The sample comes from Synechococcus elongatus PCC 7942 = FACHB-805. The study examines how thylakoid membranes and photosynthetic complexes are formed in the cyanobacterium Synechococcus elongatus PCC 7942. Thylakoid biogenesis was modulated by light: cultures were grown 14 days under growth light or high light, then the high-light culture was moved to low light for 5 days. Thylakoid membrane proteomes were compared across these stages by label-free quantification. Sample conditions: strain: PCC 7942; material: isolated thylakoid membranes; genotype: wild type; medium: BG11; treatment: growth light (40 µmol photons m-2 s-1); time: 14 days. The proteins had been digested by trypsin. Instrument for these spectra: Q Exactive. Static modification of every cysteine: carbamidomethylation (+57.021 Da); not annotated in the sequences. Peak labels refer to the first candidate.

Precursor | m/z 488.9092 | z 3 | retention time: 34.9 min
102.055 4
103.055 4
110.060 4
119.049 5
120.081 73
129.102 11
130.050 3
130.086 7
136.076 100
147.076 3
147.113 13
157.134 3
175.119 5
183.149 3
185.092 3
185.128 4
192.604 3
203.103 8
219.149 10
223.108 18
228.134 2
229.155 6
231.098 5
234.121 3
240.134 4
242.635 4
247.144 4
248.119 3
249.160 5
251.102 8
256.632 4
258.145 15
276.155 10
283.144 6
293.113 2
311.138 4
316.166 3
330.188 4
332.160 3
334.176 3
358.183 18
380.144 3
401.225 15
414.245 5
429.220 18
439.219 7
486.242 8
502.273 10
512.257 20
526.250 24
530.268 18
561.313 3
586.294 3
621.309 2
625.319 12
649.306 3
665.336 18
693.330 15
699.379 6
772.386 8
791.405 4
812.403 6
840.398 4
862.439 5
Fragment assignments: y1 +K at 147.113, y2 +E at 276.155, y3 +Y at 439.219, y4 +S at 526.250, y5 +V at 625.319, y6 +F at 772.386, b3 +RSN at 358.183, b4 +A at 429.220, b5 +T at 530.268, b6 +Y at 693.330, b7 +F at 840.398, y1-H2O at 129.102, y1-NH3 at 130.086, y2-H2O at 258.145, b5-H2O at 512.257, b5-H2O++ at 256.632, a3 at 330.188, a4 at 401.225, a5 at 502.273, a6 at 665.336, a7 at 812.403, internal FV-CO at 219.149, internal SY-CO at 223.108, internal FV at 247.144, internal SY at 251.102, internal YF-CO at 283.144, internal YE at 293.113, internal YF at 311.138, internal FVS-H2O at 316.166, internal FVS at 334.176, internal SYE at 380.144, Imm-E at 102.055, Imm-F at 120.081, Imm-Y at 136.076
Candidates, best first:
1. RSNATYFVSYEK	firm
PTMs: none
Formula: C66H97N17O21
Intensity explained: 80%
Measured neutral mass: 1463.706 Da
Residues whose order the peaks leave open: R1-N3